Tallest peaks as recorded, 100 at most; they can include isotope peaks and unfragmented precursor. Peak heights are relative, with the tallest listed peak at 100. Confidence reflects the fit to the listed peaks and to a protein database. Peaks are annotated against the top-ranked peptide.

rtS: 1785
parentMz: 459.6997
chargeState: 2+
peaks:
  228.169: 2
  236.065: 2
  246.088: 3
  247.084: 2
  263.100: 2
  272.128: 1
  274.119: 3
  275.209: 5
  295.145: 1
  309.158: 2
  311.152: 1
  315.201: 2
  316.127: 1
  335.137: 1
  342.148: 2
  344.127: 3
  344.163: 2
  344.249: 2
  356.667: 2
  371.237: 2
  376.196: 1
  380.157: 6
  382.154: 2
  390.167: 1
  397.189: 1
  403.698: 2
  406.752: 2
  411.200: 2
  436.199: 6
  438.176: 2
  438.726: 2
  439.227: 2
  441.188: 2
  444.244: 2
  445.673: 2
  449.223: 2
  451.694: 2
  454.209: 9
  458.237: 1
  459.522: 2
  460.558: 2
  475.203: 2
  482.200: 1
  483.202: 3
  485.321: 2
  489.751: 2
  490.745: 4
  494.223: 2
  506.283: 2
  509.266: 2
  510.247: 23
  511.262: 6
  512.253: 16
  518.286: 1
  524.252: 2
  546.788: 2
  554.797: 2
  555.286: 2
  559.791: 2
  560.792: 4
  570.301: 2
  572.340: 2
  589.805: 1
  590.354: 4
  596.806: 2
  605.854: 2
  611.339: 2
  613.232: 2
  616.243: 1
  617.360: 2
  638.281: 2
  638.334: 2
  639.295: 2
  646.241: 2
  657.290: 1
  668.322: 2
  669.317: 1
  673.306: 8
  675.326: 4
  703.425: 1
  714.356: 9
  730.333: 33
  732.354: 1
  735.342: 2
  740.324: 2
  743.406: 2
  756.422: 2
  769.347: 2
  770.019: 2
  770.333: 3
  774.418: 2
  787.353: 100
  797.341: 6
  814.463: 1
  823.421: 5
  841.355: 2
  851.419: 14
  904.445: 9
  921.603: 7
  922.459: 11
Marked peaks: y_4 (510.247) | y_5 +Y (673.306) | y_6 +G (730.333) | y_7 +G (787.353) | b_3 +MGG (246.088) | b_6 +YGF (613.232) | y_3-17 (436.199) | y_7-17 (770.333)
ID: MGGYGFMR [very high]
PTMs: none
Chemical formula: C40H59N11O10S2
Monoisotopic mass: 917.3888 Da
Error: -4.3 ppm
Matched intensity: 41%
Bond coverage: 5 of 7
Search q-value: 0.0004
Protein: NADH-quinone oxidoreductase chain M (nuoM, A0A0H3C7Z6)
Neutral mass: 917.385 Da
Residues the ladder does not order: G5-F6, M7-R8

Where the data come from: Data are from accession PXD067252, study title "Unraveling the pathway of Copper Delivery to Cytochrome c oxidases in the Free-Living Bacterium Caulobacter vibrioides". The sample was obtained from Caulobacter vibrioides NA1000. Experimental condition: strain: NA1000; material: whole cells. Proteins were subjected to digestion with trypsin. Spectra were acquired on timsTOF Pro.